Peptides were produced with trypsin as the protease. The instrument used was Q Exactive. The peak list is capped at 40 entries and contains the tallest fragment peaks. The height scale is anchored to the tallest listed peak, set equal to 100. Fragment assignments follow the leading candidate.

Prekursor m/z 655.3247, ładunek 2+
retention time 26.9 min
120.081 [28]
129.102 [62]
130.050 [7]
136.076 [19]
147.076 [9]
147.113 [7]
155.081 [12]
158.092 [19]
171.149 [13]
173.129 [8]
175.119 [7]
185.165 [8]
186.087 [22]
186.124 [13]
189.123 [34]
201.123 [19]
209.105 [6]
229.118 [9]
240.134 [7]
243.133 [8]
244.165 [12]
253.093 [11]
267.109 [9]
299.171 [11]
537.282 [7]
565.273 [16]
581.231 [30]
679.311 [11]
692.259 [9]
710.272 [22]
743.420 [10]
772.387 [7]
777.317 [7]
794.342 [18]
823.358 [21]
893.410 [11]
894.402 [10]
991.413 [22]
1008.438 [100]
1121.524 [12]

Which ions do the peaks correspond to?
189.123: y2 | 186.087: b2 | 299.171: b3 | 565.273: b5 | 679.311: b6 | 794.342: b7 | 893.410: b8 | 1008.438: b9 | 1121.524: b10 | 777.317: b7-NH3 | 991.413: b9-NH3 | 158.092: a2 | 537.282: a5 | 201.123: int(DI-CO) | 229.118: int(DI) | 243.133: int(IE) | 267.109: int(EH)

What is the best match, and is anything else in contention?
NAIEHNDVDIVA - 0.99

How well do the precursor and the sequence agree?
Calculated m/z 655.3228 implies an error of +2.9 ppm.

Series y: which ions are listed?
y2.

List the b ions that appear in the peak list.
b2, b3, b5, b6, b7, b8, b9 and b10.